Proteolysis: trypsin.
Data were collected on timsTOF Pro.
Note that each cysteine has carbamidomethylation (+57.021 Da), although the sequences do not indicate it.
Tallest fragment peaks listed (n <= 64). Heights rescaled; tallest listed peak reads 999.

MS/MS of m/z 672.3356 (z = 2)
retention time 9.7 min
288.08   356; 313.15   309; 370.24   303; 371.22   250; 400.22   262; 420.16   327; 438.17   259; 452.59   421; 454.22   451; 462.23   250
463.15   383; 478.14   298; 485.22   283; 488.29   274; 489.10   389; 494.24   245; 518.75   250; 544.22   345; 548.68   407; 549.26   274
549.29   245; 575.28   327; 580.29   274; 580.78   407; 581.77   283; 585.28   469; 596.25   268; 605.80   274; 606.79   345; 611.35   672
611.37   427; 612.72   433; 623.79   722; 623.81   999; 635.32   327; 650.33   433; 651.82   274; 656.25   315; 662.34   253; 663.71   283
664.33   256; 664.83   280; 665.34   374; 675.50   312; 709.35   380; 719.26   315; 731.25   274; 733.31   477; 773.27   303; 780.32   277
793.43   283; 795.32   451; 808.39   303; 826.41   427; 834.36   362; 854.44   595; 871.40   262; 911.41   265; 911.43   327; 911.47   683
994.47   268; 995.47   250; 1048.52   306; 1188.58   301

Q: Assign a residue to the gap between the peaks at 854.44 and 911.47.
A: The spacing of 57.03 matches glycine (G), whose residue mass is 57.02.

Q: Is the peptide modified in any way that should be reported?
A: None.

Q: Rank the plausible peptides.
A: {"PPTHGQDVHVTR": "confident"}

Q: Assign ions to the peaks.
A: {"b9++": 485.22, "y10++": 575.28, "b11++": 585.28, "y5": 611.35, "y11++": 623.81, "y6-NH3": 709.35, "b7": 733.31, "y7": 854.44, "y8": 911.47, "y9": 1048.52}

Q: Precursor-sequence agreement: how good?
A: That is an error of -13.1 ppm, since the calculated m/z is 672.3444.

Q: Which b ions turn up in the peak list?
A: b7, b9 and b11.